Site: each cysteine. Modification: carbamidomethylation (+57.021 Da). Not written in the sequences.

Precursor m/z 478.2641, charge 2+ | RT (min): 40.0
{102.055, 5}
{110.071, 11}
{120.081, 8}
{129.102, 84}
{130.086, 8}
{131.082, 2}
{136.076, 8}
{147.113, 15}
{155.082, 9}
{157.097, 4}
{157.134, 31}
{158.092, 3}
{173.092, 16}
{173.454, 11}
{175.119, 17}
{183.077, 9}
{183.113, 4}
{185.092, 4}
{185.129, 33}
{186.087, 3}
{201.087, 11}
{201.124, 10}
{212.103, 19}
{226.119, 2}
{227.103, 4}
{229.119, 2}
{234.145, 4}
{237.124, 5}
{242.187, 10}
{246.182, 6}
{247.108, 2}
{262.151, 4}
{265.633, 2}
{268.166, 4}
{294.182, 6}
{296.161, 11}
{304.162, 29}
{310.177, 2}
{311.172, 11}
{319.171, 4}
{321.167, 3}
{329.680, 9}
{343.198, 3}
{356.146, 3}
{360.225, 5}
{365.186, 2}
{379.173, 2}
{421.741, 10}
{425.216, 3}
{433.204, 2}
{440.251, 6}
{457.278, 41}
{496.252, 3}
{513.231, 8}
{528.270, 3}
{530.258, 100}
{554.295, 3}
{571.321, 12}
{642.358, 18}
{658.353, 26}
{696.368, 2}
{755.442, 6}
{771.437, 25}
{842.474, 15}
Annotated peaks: 102.055 a1, 129.102 y1-H2O, 130.086 y1-NH3, 147.113 y1, 173.092 a2, 183.077 b2-H2O, 201.087 b2, 246.182 y2, 296.161 b3-H2O, 311.172 internal-PNV, 343.198 y3-NH3, 360.225 y3, 425.216 internal-NPNV, 440.251 y4-NH3, 457.278 y4, 554.295 y5-NH3, 571.321 y5, 642.358 y6, 755.442 y7
Best candidate: EALANPNVK
Est. probability: 99%
Could also be: nothing close
Theoretical neutral mass: 954.5134 Da; Mass error: +0.2 ppm; Protein: DNA mismatch repair protein MutL (mutL, D5RD84); Position in protein: 177-185; Organism: Fusobacterium nucleatum; Precursor neutral mass: 954.514 Da; Order not shown by the fragments: E1-A2
Likely also present: IALKPEER, 2+, precursor 478.28. Ions: 175.119 y1, 185.129 b2, 304.162 y2, 433.204 y3, 530.258 y4, 658.353 y5, 771.437 y6, 842.474 y7

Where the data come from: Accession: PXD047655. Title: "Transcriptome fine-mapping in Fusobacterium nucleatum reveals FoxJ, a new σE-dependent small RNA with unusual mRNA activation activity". The sample was prepared from Fusobacterium nucleatum subsp. nucleatum ATCC 23726. The sample: strain: ATCC 23726; material: cells; genome: NZ_CP028109.1. The proteins were cleaved with trypsin. Setup: Orbitrap Fusion, HCD.